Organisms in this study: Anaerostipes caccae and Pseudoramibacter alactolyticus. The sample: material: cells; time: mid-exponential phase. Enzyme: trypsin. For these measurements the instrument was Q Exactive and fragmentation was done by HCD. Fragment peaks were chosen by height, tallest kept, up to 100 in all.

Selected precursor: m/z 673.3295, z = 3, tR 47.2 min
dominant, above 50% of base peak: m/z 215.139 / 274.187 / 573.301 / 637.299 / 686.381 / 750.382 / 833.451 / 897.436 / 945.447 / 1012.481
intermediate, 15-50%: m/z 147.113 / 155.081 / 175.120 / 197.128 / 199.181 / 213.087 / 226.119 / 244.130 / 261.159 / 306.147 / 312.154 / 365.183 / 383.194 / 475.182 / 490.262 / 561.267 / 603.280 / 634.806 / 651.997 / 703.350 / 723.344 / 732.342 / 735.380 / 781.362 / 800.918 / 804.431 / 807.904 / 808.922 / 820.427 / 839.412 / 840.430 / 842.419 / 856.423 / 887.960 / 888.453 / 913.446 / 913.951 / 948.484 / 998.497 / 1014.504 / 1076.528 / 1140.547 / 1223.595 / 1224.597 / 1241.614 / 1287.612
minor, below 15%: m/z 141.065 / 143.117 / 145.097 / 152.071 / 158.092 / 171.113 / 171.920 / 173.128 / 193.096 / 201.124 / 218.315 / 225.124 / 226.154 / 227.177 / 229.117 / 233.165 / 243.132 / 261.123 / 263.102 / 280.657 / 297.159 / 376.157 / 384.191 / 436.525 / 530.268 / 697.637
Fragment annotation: 175.120 is y1; 274.187 is y2; 490.262 is y4; 637.299 is y5; 750.382 is y6; 897.436 is y7; 1012.481 is y8; 1140.547 is y9; 1287.612 is y10; 839.412 is y13^2; 945.447 is y15^2; 226.154 is b2; 603.280 is b5; 561.267 is b9^2; 634.806 is b10^2; 158.092 is y1-NH3; 573.301 is y5-CH4SO; 686.381 is y6-CH4SO; 833.451 is y7-CH4SO; 948.484 is y8-CH4SO; 913.446 is y15-CH4SO^2; 651.997 is precursor-CH4SO^3; 475.182 is int PDFD; 913.951 is y15-CH4SO^2+i
Top hit: KPDFDKFQDFIM[Oxidation]SEVR
Assignment confidence: high, 99%
Theoretical neutral mass: 2016.9615 Da | Intensity explained: 45% | Source protein: Pyruvate:ferredoxin oxidoreductase (nifJ, E6MEU9) | Neutral mass: 2016.967 Da